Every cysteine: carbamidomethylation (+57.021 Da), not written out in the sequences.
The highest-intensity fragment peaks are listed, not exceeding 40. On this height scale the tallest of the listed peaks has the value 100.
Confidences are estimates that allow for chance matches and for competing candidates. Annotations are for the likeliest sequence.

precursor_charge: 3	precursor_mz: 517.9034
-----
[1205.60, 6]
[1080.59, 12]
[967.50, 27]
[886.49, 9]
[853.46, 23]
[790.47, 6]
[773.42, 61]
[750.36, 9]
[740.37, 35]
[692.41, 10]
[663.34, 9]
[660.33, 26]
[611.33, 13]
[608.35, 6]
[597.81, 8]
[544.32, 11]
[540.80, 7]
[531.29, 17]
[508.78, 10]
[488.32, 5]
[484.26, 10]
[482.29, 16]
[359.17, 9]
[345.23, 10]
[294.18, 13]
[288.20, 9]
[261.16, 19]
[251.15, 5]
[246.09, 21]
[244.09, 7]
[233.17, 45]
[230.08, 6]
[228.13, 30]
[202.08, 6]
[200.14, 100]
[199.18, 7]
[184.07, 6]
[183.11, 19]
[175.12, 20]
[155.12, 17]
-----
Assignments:
y2 294.18
y4 544.32
a2 202.08
b2 230.08
y6 790.47
Sequences that fit:
* NDECNEFVHIFK | 0.90
Formula: C68H98N18O22S
Precursor mass error: +3.9 ppm
Backbone bonds with an ion: 4 of 11
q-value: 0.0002
Neutral mass: 1550.688 Da
Likely co-fragmented peptide: NLMNLNIEEHGLR, charge 3, m/z 518.27; its peaks: y1 175.12, b2 228.13, y2 288.20, y3 345.23, b3 359.17, y6 740.37, y7 853.46, y8 967.50

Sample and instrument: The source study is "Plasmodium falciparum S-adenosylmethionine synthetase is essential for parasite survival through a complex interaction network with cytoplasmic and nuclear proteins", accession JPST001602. Proteins were subjected to digestion with trypsin. Frag. method: HCD.